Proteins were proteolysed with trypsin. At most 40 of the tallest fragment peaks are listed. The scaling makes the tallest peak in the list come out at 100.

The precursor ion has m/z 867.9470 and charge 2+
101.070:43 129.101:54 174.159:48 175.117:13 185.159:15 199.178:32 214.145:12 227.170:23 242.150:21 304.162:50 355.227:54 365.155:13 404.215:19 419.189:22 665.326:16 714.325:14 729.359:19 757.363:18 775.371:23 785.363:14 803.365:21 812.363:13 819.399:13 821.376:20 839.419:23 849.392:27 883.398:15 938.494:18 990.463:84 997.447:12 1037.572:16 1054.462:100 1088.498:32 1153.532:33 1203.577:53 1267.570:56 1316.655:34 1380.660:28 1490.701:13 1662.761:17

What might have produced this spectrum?
LLQLNVGNAM(+15.99)FVDER - firm

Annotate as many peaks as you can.
101.070 is immonium Q; 175.117 is y1; 199.178 is a2; 304.162 is y2; 419.189 is y3; 665.326 is y5; 812.363 is y6; 819.399 is y7-64; 883.398 is y7; 990.463 is y9-64; 997.447 is y8; 1054.462 is y9; 1153.532 is y10; 1203.577 is y11-64; 1267.570 is y11; 1316.655 is y12-64; 1380.660 is y12; 1490.701 is y13-18

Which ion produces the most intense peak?
The peak at m/z 1054.462 is y9: the last 9 residues (GNAMFVDER), charge 1+.

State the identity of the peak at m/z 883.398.
m/z 883.398 is assigned as y7, that is, the last 7 residues (AMFVDER), charge 1+.

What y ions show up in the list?
y1, y2, y3, y5, y6, y7, y8, y9, y10, y11 and y12.

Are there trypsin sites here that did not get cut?
Zero missed sites.